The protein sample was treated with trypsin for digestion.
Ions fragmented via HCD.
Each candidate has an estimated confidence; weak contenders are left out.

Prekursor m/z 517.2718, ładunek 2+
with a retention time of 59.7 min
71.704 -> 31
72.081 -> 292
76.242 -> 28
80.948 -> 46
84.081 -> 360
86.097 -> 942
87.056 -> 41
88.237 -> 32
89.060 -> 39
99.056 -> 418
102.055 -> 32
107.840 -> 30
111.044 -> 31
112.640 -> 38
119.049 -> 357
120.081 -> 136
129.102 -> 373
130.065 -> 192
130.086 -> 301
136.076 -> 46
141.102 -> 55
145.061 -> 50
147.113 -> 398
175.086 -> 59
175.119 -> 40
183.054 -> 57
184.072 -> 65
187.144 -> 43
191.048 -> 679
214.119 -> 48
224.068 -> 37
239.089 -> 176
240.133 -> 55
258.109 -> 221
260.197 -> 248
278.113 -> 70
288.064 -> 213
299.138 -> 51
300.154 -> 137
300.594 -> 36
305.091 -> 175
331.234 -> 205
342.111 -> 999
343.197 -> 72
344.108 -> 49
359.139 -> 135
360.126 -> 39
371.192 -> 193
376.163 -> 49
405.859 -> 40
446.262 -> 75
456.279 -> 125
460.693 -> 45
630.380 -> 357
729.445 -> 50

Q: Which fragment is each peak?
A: L/I immonium at 86.097 | b1 at 191.048 | y1 at 147.113 | y1-H2O at 129.102 | K-NH3 immonium at 84.081 | y6 at 630.380 | y1-NH3 at 130.086 | V immonium at 72.081 | y2 at 260.197 | ADA internal at 258.109 | b2-NH3 at 288.064 | y3 at 331.234 | LADA internal at 371.192 | b2 at 305.091 | LAD internal at 300.154 | y4 at 446.262 | y7 at 729.445 | a3 at 376.163 | NV internal at 214.119 | N immonium at 87.056

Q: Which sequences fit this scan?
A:
#1 (carb)-M(ox)NVLADALK (99%)